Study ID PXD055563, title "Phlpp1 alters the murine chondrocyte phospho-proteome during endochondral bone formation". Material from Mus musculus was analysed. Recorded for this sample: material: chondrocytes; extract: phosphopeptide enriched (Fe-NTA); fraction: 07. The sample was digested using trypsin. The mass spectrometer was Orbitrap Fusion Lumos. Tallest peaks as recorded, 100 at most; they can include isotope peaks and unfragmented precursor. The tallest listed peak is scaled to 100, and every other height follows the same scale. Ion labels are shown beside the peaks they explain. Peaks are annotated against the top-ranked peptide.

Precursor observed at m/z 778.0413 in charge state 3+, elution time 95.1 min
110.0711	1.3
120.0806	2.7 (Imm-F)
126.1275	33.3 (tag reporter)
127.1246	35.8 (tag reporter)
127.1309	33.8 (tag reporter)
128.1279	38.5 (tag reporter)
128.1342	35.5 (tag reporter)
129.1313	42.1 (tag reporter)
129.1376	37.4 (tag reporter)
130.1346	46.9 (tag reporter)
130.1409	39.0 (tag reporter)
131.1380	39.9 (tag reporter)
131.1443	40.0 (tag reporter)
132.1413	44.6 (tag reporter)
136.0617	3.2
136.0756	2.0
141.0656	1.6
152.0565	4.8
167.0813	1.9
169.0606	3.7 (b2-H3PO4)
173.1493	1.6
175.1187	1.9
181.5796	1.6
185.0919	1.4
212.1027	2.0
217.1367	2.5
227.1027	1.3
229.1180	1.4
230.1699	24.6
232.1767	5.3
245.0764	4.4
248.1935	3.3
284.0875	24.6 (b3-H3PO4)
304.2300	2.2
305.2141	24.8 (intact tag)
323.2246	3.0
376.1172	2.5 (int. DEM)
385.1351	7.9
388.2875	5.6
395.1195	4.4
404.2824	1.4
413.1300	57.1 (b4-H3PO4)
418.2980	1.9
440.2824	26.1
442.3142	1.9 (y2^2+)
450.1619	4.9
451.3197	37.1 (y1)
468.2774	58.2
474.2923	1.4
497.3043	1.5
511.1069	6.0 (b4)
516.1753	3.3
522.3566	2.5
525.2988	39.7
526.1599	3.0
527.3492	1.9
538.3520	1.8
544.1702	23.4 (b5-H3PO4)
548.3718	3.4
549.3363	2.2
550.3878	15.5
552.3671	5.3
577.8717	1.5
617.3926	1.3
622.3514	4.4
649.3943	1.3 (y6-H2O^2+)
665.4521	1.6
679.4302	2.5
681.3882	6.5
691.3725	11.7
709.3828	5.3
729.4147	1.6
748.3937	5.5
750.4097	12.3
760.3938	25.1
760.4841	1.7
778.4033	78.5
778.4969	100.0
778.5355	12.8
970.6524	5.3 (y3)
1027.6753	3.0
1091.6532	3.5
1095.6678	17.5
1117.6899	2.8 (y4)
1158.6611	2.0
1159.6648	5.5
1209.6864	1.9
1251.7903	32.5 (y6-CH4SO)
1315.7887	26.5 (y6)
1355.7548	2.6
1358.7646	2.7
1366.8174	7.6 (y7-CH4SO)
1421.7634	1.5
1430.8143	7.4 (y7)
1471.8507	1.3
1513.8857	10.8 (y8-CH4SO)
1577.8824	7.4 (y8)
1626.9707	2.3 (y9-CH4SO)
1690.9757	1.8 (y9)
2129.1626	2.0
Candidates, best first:
1. [+42.0106]-S[+79.9663]GDEMIFDPTM[+15.9949]SK[+304.2071]K[+304.2071] (0.99)
PTMs: acetylation on the N-terminus, phosphorylation on S1, oxidation on M11, a TMTpro tag on K13 and a TMTpro tag on K14; Molecular formula: C85[13C]14H161N18[15N]4O35PS2; Calculated mass: 2331.1025 Da; Error: -0.2 ppm; Explained intensity: 57%; Backbone bonds with an ion: 9 of 13; Species: Mus musculus; Neutral mass: 2331.102 Da